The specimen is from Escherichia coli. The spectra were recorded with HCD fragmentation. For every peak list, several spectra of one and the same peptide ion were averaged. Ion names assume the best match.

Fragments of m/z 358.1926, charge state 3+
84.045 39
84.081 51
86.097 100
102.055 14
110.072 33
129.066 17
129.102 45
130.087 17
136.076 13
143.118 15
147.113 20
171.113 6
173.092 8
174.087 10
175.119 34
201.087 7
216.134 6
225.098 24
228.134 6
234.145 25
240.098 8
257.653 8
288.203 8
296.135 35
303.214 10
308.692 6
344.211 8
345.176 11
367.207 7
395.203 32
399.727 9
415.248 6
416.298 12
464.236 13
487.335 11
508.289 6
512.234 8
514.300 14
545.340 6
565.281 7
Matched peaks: 147.113 is y1 | 234.145 is y2 | 464.236 is y4 | 565.281 is y5 | 225.098 is b2 | 296.135 is b3 | 395.203 is b4 | 508.289 is b5 | 129.102 is y1-H2O | 130.087 is y1-NH3 | 216.134 is y2-H2O | 345.176 is y3-H2O | 173.092 is y3-H2O^2 | 367.207 is a4 | 143.118 is int AV-CO | 171.113 is int AV | 415.248 is int VLTT | 84.045 is E-H2O immonium | 84.081 is K-NH3 immonium | 86.097 is L/I immonium | 102.055 is E immonium | 110.072 is H immonium
Hits: {"SHAVLTTESK": "very strong, 99%"}
Mods: none
Intensity explained: 73%
Bonds covered: 7 of 9
Taxon: Escherichia coli
Order taken from the database: S1-H2, T7-E8